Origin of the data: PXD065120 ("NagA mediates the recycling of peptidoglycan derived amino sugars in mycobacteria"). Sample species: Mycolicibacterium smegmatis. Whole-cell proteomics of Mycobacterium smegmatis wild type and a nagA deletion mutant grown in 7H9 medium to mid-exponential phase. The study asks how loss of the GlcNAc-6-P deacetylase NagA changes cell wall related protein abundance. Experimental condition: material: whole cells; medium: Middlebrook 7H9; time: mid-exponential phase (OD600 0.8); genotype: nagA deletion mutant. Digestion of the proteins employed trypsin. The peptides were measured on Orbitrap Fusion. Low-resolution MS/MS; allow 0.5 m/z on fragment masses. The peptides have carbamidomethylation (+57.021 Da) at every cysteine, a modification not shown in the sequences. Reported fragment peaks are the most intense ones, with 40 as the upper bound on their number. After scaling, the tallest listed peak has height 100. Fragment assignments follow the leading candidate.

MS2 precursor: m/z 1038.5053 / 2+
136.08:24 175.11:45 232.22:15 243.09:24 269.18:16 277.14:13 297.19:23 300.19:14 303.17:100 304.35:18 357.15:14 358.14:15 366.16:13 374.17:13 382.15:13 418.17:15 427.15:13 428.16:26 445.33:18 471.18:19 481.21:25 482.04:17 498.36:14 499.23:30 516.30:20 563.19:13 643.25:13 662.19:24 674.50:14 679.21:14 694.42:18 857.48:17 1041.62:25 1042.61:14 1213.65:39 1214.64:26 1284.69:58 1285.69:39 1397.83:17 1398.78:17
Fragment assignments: 136.08 immonium Y, 175.11 y1 or a2, 232.22 a3, 243.09 b3-NH3, 303.17 y2, 357.15 b4-NH3, 374.17 b4, 418.17 y3, 427.15 b5-H2O, 428.16 b5-NH3, 445.33 b5, 498.36 b6-H2O, 499.23 b6-NH3, 516.30 b6, 662.19 b7-NH3, 679.21 b7, 694.42 y5, 857.48 y6, 1041.62 y8, 1042.61 y8 13C, 1213.65 y10, 1214.64 y10 13C, 1284.69 y11, 1285.69 y11 13C, 1397.83 y12, 1398.78 y12 13C
Best candidate: SDGNAAYIAGDLAYYLDKR
How sure: 99%
PTMs: none | Elemental formula: C92H138N24O31 | Calculated monoisotopic mass: 2074.9960 Da | Explained intensity: 75% | Bond coverage: 11 of 18 | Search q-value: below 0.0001 | Protein's organism: Mycolicibacterium smegmatis | Observed mass: 2074.996 Da | Stretches of unproven order: S1-N4, G10-D11, L12-A13, Y15-L16, K18-R19